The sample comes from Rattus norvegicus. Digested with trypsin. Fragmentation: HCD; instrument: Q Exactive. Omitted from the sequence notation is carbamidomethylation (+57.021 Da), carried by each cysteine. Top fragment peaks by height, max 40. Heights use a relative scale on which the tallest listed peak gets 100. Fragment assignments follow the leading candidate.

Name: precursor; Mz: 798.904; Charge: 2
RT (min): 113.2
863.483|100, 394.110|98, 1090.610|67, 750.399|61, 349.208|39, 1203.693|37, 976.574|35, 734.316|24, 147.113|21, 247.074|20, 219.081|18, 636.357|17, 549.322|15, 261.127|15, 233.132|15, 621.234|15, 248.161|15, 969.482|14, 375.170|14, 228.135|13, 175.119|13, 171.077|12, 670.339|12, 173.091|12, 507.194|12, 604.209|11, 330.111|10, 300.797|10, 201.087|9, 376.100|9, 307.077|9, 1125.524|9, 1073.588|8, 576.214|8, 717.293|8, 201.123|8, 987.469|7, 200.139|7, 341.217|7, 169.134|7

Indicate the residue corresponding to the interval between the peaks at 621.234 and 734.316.
The distance between the peaks is 113.082, which fits the residue mass of leucine or isoleucine (L/I), 113.084.

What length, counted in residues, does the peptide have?
14 residues long.

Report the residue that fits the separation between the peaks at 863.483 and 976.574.
The match is leucine or isoleucine (L/I): gap 113.091, residue mass 113.084.

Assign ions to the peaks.
147.113 y1 | 200.139 LN-CO internal | 201.123 SI internal | 219.081 a2 | 228.135 LN internal | 233.132 M(ox)L-CO internal | 247.074 b2 | 248.161 y2 | 261.127 M(ox)L internal | 330.111 b3-CH4SO | 341.217 LNI internal | 349.208 y3 | 375.170 M(ox)LN internal | 376.100 b3-H2O | 394.110 b3 | 507.194 b4 | 549.322 y5 | 604.209 b5-NH3 | 621.234 b5 | 636.357 y6 | 717.293 b6-NH3 | 734.316 b6 | 750.399 y7 | 863.483 y8 | 976.574 y9 | 1073.588 y10-NH3 | 1090.610 y10 | 1203.693 y11

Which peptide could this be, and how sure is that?
DMM(ox)LNIINSSITTK (confidence 98%)

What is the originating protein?
T-complex protein 1 subunit gamma (Cct3, Q6P502), residues 150 to 163.

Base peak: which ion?
The ion y8 accounts for m/z 863.483: the last 8 residues (INSSITTK), charge 1+.